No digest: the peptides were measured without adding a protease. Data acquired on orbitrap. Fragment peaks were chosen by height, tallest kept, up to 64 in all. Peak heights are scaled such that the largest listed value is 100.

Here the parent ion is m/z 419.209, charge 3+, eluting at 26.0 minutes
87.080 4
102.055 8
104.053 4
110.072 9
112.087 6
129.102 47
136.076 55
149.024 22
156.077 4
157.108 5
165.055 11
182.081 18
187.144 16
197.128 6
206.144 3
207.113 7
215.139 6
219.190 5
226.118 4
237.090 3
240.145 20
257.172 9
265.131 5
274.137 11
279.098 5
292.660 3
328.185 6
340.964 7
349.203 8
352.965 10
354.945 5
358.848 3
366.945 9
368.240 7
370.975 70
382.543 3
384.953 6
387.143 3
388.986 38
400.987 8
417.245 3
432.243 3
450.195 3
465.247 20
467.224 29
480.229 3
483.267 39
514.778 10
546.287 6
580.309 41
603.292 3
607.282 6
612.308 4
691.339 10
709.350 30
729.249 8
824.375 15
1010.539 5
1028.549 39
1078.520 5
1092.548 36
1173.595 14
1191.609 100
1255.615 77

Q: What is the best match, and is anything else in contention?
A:
#1 RM[+15.9949]KDEIREY (very high)

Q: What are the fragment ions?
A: 102.055 immonium E | 104.053 immonium M | 112.087 immonium R-NH3 | 136.076 immonium Y | 182.081 y(1) | 240.145 b(2)-CH4SO | 265.131 b(4)-H2O 2+ | 274.137 b(4) 2+ | 368.240 b(3)-CH4SO | 432.243 b(3) | 450.195 y(3)-NH3 | 467.224 y(3) | 483.267 b(4)-CH4SO | 580.309 y(4) | 612.308 b(5)-CH4SO | 691.339 y(5)-H2O | 709.350 y(5) | 824.375 y(6) | 1010.539 b(8)-CH4SO | 1255.615 p